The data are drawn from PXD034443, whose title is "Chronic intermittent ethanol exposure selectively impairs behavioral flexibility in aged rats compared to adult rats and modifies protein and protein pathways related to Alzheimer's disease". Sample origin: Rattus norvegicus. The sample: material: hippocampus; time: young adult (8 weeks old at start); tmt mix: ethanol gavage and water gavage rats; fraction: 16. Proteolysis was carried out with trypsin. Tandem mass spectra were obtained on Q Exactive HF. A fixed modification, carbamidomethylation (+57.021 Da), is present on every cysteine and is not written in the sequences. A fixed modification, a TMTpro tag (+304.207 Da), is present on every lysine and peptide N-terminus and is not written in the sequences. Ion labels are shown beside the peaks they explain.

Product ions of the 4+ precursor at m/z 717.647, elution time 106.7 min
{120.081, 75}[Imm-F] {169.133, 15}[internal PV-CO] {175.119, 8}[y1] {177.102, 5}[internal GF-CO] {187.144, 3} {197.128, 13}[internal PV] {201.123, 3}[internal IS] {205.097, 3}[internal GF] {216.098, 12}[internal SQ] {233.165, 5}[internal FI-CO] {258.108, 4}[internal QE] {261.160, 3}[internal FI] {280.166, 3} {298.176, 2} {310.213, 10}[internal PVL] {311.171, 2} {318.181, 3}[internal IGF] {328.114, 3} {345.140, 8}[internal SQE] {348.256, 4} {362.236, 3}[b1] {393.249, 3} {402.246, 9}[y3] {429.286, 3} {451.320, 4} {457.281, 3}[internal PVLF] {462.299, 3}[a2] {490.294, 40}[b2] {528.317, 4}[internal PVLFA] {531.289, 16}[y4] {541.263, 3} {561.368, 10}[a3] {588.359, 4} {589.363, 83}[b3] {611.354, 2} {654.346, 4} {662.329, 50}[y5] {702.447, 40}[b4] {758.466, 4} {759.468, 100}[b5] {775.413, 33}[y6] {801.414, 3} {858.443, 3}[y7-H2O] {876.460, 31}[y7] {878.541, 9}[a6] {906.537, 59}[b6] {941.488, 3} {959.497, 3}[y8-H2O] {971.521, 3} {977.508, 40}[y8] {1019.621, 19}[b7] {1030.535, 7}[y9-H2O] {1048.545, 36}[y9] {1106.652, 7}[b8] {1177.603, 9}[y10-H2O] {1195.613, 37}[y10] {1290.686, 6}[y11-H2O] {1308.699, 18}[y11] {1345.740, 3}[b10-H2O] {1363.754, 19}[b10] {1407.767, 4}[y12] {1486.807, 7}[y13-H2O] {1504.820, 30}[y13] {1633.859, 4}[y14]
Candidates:
1) GQVIGFISQEPVLFATTIMENIR (prob. 0.99)
Modifications: only the fixed ones | Bonds covered: 21 of 22 | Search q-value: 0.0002 | Protein match: Mitochondrial potassium channel ATP-binding subunit (Abcb8, Q5RKI8) | Location: 530-552 | Species: Rattus norvegicus | Observed mass: 2866.559 Da